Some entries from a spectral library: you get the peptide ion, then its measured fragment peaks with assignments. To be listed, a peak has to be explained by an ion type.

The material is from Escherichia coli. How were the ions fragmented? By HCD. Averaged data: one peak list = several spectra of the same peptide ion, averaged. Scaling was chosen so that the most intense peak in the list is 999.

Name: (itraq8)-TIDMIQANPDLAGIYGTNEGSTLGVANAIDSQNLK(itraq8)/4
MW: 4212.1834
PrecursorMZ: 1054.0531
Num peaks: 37
101.0720 164 Imm-Q
104.0538 94 Imm-M
136.0766 206 Imm-Y
185.0938 68 PD-CO internal
186.0885 230 AN internal
200.1042 68 QA internal
212.1047 95 NP internal
213.0884 788 PD internal
216.0993 70 TN internal
242.1514 160 IQ internal
244.0944 89 NE internal
257.1265 83 ANA internal
305.2118 166 whole tag
314.1479 155 QAN internal
326.1730 382 PDL internal
327.1317 138 NPD internal
397.2115 166 PDLA internal
406.2603 129 b1
451.3186 699 y1
454.2330 157 PDLAG internal
519.3456 144 b2
564.4033 198 y2
634.3737 525 b3
678.4477 251 y3
765.4148 654 b4
806.5114 84 y4
878.5002 639 b5
893.5383 286 y5
1006.5589 483 b6
1008.5663 487 y6
1077.5978 425 b7
1121.6515 248 y7
1174.6158 69 b8-NH3
1191.6417 999 b8
1377.7742 289 y10
1403.7313 128 b10
1533.8623 228 y12
ID confidence: confident

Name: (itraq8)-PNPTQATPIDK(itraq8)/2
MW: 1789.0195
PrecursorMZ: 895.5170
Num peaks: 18
305.2125 425 whole tag
309.1589 140 PTQ-H2O internal
326.1751 75 PID internal
327.1701 99 PTQ internal
451.3194 999 y1
488.3139 74 a2
516.3101 656 b2
566.3474 267 y2
758.4744 54 y4-H2O
776.4880 916 y4
842.4656 113 b5
877.5344 246 y5
913.5055 189 b6
948.5678 223 y6
996.5418 71 b7-H2O
1014.5565 216 b7
1274.7291 269 y9
1339.7090 119 b10
ID confidence: confident

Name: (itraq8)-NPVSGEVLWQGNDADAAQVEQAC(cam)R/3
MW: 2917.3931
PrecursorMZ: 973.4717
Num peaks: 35
101.0723 98 Imm-Q
102.0563 56 Imm-E
159.0932 999 Imm-W
175.1205 257 y1
187.0728 58 GE internal
197.1303 88 PV internal
274.1049 73 SGE internal
300.1731 55 LW internal
305.2112 139 whole tag
315.1477 109 WQ internal
318.1269 60 y2-NH3
335.1518 118 y2
406.1909 156 y3
419.2560 979 b1
470.2277 51 PVSGE internal
516.3091 54 b2
534.2512 248 y4
615.3793 245 b3
663.2940 281 y5
702.4151 116 b4
759.4365 62 b5
762.3625 226 y6
873.4007 68 y7-NH3
888.4778 490 b6
890.4261 210 y7
961.4608 220 y8
987.5467 528 b7
1032.4999 281 y9
1100.6321 542 b8
1147.5236 191 y10
1218.5631 180 y11
1286.7150 72 b9
1333.5947 64 y12
1504.6556 247 y14
1615.6838 95 y15-NH3
ID confidence: confident

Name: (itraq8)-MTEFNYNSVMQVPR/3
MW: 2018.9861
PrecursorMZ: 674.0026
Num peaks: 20
101.0722 150 Imm-Q
102.0562 185 Imm-E
104.0541 205 Imm-M
136.0770 999 Imm-Y
175.1206 329 y1
255.1472 262 y2-NH3
272.1740 328 y2
305.2122 260 whole tag
371.2436 105 y3
436.2544 370 b1
499.3027 154 y4
519.2911 104 b2-H2O
537.3016 106 b2
630.3458 430 y5
666.3458 385 b3
729.4151 160 y6
813.4202 143 b4
816.4461 201 y7
927.4531 273 b5
930.4904 210 y8
ID confidence: confident